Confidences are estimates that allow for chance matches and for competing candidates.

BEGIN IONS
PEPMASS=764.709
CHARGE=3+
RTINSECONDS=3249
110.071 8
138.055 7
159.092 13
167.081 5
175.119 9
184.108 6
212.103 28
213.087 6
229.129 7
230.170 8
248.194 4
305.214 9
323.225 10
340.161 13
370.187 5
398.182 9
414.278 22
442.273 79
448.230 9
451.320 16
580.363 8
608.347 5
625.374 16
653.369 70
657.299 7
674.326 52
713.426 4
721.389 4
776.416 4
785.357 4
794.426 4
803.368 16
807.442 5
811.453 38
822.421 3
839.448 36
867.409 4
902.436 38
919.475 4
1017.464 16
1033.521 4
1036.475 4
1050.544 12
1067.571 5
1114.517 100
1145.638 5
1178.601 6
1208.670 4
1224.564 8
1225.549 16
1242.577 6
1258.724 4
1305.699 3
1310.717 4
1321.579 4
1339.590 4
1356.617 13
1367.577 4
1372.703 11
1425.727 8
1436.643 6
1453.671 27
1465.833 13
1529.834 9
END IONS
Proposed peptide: [+304.2071]-HPNWPNQPDVEPESWR (99%)
PTMs: a TMTpro tag on the N-terminus | Calculated monoisotopic mass: 2291.1044 Da | Share of listed intensity explained: 80% | Bonds covered: 12 of 15 | Protein match: F-box protein 10 (Fbxo10, A0ABK0LMG6) | Organism: Rattus norvegicus | Observed mass: 2291.105 Da | Order taken from the database: P2-N3, P12-E13, S14-W15
Fragment ions:
110.07	H immonium
159.09	W immonium
175.12	y1
184.11	PN-CO internal
212.10	PN internal
213.09	PD internal
305.21	tag ion
340.16	PNQ internal
398.18	PNW internal
414.28	a1
442.27	b1
448.23	y3
625.37	a3
653.37	b3
657.30	y5-NH3
674.33	y5
785.36	y6-H2O
803.37	y6
811.45	a4
822.42	b4-NH3
839.45	b4
902.44	y7
919.48	b5-NH3
1017.46	y8
1033.52	b6-NH3
1050.54	b6
1114.52	y9
1178.60	b7
1224.56	y10-H2O
1225.55	y10-NH3
1242.58	y10
1339.59	y11-NH3
1356.62	y11
1436.64	y12-NH3
1453.67	y12

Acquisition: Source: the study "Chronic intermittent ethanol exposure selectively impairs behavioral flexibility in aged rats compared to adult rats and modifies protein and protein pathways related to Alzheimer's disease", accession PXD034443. The sample originates from Rattus norvegicus. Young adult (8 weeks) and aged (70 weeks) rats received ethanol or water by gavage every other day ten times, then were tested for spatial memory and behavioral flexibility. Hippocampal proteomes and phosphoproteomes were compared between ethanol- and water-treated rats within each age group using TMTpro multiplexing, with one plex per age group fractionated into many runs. Conditions of this sample: material: hippocampus; time: young adult (8 weeks old at start); tmt mix: ethanol gavage and water gavage rats; fraction: 17. Proteolysis: trypsin. The mass spectrometer was Q Exactive HF.